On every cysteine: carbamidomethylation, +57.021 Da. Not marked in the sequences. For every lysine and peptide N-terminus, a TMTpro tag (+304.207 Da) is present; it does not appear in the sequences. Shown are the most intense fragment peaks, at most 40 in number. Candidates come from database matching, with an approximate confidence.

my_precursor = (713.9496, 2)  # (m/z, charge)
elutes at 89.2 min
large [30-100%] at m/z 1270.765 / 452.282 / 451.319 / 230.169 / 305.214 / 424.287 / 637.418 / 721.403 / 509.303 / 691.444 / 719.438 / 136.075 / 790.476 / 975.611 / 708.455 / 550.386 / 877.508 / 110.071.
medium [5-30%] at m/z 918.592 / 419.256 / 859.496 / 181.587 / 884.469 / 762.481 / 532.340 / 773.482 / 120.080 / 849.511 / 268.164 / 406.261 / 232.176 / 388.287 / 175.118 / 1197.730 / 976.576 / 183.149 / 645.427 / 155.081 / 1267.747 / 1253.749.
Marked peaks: 451.319 -> y1+ +K | 550.386 -> y2+ +V | 637.418 -> y3+ +S | 708.455 -> y4+ +A | 918.592 -> y6+ +PL | 975.611 -> y7+ +G | 452.282 -> b1+ +F | 509.303 -> b2+ +G | 719.438 -> b4+ +PL | 790.476 -> b5+ +A | 877.508 -> b6+ +S | 976.576 -> b7+ +V | 859.496 -> b6-H2O+ | 424.287 -> a1+ | 691.444 -> a4+ | 762.481 -> a5+ | 849.511 -> a6+ | 155.081 -> int. GP | 268.164 -> int. GPL | 120.080 -> imm F | 305.214 -> intact tag
Ranking:
  FGPLASVK, very high, 99%
Mods: only the fixed ones
Calculated mass: 1425.8841 Da
Precursor mass error: +0.4 ppm
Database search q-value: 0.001
From protein: U2 snRNP-associated SURP motif-containing protein (U2surp, Q6NV83)

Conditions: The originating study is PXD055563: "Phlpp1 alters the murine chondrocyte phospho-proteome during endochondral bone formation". Origin (species): Mus musculus. Recorded for this sample: material: chondrocytes; extract: total protein (unenriched); fraction: 11. The digest was prepared with trypsin. Analysis was carried out on Orbitrap Fusion Lumos.